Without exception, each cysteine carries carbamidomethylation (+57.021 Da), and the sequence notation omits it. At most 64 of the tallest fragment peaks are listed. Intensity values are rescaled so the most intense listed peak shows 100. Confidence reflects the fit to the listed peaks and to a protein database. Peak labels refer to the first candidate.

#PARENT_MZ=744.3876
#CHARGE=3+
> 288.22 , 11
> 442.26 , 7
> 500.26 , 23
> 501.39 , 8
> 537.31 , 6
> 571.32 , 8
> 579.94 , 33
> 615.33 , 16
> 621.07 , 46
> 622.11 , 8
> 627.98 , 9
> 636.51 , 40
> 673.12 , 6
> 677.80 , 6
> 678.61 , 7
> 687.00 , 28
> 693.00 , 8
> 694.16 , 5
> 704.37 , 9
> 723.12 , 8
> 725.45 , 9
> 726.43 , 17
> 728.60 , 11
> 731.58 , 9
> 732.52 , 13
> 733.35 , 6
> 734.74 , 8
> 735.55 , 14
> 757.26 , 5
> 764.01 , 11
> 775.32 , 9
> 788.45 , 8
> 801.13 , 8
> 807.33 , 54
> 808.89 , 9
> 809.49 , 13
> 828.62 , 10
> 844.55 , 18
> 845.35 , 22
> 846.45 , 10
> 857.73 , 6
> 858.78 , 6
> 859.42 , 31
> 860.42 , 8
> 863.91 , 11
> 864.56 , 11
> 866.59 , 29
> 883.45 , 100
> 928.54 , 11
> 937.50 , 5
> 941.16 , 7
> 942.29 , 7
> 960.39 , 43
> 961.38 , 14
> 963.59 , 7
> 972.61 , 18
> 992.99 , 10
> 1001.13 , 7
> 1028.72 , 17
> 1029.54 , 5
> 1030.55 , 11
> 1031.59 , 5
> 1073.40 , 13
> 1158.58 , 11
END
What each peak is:
y8 960.39
b11²⁺ 636.51
b10²⁺ 579.94
y7 859.42
b15²⁺ 866.59
b12²⁺ 687.00
y4 500.26
b8 844.55
b17²⁺ 972.61
y6-H2O 726.43
y5 615.33
b13-H2O²⁺ 735.55
y8 M+1 961.38
y9 1073.40
y2 288.22
b9 1030.55
b10 1158.58
b14²⁺ 808.89
y7 M+1 860.42
y4 M+1 501.39
b17-H2O²⁺ 963.59
y17-H2O²⁺ 1001.13
y9²⁺ 537.31
b9 M+1 1031.59
Likeliest peptide: VLHPLGNLWQITDEDPDIR - 99%
Precursor error: +1.2 ppm; Matched intensity: 44%; Cleavages seen: 8 of 18; Precursor neutral mass: 2230.141 Da; Order not fixed by the main ion series: V1-L8, D13-E14, P16-D17, I18-R19

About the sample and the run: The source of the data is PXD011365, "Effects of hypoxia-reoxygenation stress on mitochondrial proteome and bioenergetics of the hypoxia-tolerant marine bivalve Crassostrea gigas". Derived from Magallana gigas. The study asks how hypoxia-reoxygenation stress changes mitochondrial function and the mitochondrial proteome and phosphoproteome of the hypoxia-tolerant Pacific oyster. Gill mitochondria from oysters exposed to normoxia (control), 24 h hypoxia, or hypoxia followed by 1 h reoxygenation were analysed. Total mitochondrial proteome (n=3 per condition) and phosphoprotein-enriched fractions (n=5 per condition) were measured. Conditions of this sample: material: gill mitochondria; extract: phosphoprotein-enriched mitochondrial proteins. enzyme=trypsin. The fragment scans are low resolution (about ±0.5 m/z).